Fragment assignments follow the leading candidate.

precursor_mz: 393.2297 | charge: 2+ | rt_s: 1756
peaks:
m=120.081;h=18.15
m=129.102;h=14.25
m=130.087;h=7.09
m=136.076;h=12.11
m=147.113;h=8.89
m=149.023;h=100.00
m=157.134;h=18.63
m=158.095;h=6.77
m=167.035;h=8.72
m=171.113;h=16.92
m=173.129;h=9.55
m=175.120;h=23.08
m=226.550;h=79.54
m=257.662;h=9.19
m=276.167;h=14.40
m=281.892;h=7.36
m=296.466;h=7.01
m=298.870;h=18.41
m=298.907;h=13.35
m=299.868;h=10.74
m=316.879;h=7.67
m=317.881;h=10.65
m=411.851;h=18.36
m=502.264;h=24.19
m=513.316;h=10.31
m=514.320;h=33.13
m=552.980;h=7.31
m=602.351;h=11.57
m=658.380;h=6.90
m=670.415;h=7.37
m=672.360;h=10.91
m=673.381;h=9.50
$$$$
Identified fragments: {"y1": 175.120, "y2": 276.167, "y4": 502.264, "y6": 672.360, "b2": 171.113, "y1-NH3": 158.095}
Top hit: IGLPETR
Match confidence: strong, 90%
Not ruled out: LGLTPER, very weak, 5%
Precursor error: +0.7 ppm | Bond coverage: 5 of 6 | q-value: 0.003

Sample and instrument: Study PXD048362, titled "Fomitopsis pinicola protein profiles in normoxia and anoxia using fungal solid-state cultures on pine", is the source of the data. The sample is from Fomitopsis pinicola. enzyme=trypsin. Tandem mass spectra were obtained on Orbitrap Exploris 480.